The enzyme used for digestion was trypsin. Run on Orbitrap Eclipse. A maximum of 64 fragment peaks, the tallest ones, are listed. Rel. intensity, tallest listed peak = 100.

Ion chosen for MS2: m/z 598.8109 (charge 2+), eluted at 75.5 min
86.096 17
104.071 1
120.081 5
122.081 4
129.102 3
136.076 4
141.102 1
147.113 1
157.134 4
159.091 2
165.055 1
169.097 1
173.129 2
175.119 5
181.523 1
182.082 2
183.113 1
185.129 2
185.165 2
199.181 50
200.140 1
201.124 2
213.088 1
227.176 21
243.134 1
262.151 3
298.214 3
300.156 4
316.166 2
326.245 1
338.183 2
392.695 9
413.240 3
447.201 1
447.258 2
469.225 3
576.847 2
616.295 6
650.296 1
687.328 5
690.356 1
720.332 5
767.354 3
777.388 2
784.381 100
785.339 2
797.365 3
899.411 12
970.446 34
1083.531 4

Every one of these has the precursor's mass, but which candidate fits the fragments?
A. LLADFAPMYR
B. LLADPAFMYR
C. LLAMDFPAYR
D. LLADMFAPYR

B (LLADPAFMYR).

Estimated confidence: very strong
Marked peaks:
y1+: 175.119
y2+: 338.183
y3+: 469.225
y4+: 616.295
y5+: 687.328
y6+: 784.381
y6++: 392.695
y7+: 899.411
y8+: 970.446
y9+: 1083.531
b2+: 227.176
b3+: 298.214
b4+: 413.240
y6-NH3+: 767.354
a2+: 199.181
int PA-CO: 141.102
int LA-CO: 157.134
int PA: 169.097
int LA: 185.129
int DP: 213.088
int LAD: 300.156
int PAF: 316.166
imm L/I: 86.096
imm F: 120.081
imm Y: 136.076